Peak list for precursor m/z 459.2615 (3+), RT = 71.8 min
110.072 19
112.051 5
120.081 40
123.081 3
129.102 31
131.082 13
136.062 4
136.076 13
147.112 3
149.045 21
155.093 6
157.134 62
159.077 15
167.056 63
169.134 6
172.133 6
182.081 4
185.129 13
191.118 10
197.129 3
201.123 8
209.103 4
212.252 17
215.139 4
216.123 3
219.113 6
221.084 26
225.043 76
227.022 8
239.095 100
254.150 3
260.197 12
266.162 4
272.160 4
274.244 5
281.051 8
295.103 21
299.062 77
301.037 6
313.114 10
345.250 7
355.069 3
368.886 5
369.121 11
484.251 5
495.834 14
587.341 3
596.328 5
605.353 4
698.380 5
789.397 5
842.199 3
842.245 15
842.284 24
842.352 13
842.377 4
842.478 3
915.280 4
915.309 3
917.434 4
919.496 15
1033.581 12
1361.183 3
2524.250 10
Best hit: ALSALSDLHAHKL
Estimated confidence: fairly confident
Not ruled out: -
Elemental formula: C61H102N18O18
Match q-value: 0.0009
Taxon: Homo sapiens
Neutral mass: 1374.763 Da
Residues the ladder does not order: A1-L2, L5-L8, H9-H11, K12-L13
Ions assigned: [(260.197, "y2 +KL"), (605.353, "y5 +HAH"), (1033.581, "y9"), (596.328, "y11^2 +SA"), (185.129, "b2 +AL"), (272.160, "b3 +S"), (254.150, "b3-18"), (157.134, "a2"), (110.072, "H immonium")]

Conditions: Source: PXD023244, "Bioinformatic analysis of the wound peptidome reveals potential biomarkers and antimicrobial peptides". Sample species: Homo sapiens. Sample conditions: material: wound fluid; method: Q Exactive HF-X, label free, data-dependent acquisition. No digest: the peptides were measured without adding a protease.